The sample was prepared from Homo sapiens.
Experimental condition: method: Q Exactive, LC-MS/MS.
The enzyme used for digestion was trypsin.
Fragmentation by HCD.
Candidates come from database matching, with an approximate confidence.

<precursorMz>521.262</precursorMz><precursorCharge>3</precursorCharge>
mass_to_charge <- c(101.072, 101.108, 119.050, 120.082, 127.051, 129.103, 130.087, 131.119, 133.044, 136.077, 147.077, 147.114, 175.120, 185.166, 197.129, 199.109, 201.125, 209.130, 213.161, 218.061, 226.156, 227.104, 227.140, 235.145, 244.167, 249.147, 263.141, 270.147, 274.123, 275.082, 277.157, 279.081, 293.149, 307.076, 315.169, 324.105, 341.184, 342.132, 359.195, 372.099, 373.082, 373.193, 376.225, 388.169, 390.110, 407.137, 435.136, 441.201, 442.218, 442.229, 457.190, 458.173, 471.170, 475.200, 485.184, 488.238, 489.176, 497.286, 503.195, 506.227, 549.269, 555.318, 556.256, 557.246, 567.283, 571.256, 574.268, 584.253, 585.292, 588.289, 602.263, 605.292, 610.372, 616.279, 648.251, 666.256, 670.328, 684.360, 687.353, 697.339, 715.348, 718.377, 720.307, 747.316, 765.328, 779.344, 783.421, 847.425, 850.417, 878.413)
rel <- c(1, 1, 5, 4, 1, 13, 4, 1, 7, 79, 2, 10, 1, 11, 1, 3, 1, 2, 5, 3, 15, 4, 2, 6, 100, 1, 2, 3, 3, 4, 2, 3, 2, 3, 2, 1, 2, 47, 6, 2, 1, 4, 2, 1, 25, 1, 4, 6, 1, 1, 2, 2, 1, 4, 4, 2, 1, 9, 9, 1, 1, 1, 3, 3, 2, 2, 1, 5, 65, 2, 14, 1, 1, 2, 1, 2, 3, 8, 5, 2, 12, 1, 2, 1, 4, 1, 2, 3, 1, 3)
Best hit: VLC[Carbamidomethyl]GGDIYVPEDPK
Estimated confidence: 99%
Could also be: none
Modifications: carbamidomethylation on C3; Molecular formula: C69H108N16O23S; Bonds covered: 10 of 13; Neutral mass: 1560.764 Da
Interpreted peaks:
* 101.108 = imm K
* 129.103 = y1-H2O
* 130.087 = y1-NH3
* 133.044 = imm C(cam)
* 136.077 = imm Y
* 147.114 = y1
* 185.166 = a2
* 197.129 = internal VP
* 199.109 = internal PE-CO
* 213.161 = b2
* 218.061 = internal C[Carbamidomethyl]G
* 226.156 = y2-H2O
* 227.104 = internal PE
* 227.140 = y2-NH3
* 235.145 = internal YV-CO
* 244.167 = y2
* 263.141 = internal YV
* 274.123 = internal LC[Carbamidomethyl]
* 275.082 = internal C[Carbamidomethyl]GG
* 277.157 = internal IY
* 293.149 = y5++
* 341.184 = y3-H2O
* 342.132 = internal PED
* 359.195 = y3
* 373.193 = b3
* 376.225 = internal IYV
* 388.169 = internal LC[Carbamidomethyl]GG
* 390.110 = internal C[Carbamidomethyl]GGD
* 441.201 = internal VPED
* 488.238 = y4
* 567.283 = y5-H2O
* 574.268 = a6
* 584.253 = b6-H2O
* 585.292 = y5
* 602.263 = b6
* 684.360 = y6
* 687.353 = a7
* 697.339 = b7-H2O
* 715.348 = b7
* 847.425 = y7
* 850.417 = a8
* 878.413 = b8